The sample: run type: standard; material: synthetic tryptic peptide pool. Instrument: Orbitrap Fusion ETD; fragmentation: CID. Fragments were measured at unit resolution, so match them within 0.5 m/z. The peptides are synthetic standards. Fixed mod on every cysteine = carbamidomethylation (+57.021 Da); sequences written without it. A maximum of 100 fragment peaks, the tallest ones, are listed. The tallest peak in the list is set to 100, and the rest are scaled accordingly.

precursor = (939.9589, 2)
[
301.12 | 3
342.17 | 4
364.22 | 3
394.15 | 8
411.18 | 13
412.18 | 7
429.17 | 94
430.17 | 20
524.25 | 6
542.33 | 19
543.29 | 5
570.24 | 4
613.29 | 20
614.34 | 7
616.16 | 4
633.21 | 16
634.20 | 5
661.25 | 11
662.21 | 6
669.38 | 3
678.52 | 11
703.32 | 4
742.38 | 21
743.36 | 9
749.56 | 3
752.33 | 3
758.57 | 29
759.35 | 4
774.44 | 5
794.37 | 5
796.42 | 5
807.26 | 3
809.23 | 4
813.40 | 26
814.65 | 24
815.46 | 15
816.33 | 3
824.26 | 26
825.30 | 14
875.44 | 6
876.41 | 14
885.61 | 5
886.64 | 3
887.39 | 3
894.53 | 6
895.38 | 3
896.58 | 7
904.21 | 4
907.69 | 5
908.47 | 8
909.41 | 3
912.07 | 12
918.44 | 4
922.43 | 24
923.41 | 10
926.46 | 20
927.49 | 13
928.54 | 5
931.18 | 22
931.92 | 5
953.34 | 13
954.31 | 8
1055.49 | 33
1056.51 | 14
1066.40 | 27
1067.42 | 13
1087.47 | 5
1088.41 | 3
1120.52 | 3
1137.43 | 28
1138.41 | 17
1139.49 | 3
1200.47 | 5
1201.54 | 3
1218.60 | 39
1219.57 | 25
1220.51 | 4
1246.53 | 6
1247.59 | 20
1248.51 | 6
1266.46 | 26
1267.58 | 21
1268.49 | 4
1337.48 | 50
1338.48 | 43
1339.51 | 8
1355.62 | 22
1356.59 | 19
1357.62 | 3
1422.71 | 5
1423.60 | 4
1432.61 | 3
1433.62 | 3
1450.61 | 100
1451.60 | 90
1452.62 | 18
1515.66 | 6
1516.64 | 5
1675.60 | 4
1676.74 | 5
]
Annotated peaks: 429.17: y4, 542.33: y5 +L, 613.29: y6 +A, 742.38: y7 +E, 813.40: y8 +A, 926.46: y9 +L, 1055.49: y10 +E, 1218.60: y11 +Y, 1355.62: y12 +H, 678.52: y12++, 1515.66: y13 +C, 758.57: y13++, 364.22: b3 +SYL, 661.25: b5 +CH, 824.26: b6 +Y, 953.34: b7 +E, 1066.40: b8 +L, 1137.43: b9 +A, 1266.46: b10 +E, 1337.48: b11 +A, 1450.61: b12 +L, 1675.60: b14 +PQ, 411.18: y4-H2O, 908.47: y9-H2O, 1200.47: y11-H2O, 807.26: b6-NH3, 1432.61: b12-H2O, 633.21: a5, 931.18: p-H2O++, 430.17: y4 iso1, 543.29: y5 iso1, 614.34: y6 iso1, 662.21: b5 iso1, 743.36: y7 iso1, 825.30: b6 iso1, 927.49: y9 iso1, 954.31: b7 iso1, 1056.51: y10 iso1, 1067.42: b8 iso1, 1138.41: b9 iso1, 1219.57: y11 iso1, 1267.58: b10 iso1, 1338.48: b11 iso1, 1356.59: y12 iso1, 1433.62: b12-H2O iso1, 1451.60: b12 iso1, 1516.64: y13 iso1, 1676.74: b14 iso1
Plausible peptides: {"SYLCHYELAEALPQGK": "99%"}
Monoisotopic mass: 1877.8982 Da; Explained intensity: 75%; Bond coverage: 11 of 15; Neutral mass: 1877.903 Da; Order taken from the database: S1-L3, P13-Q14, G15-K16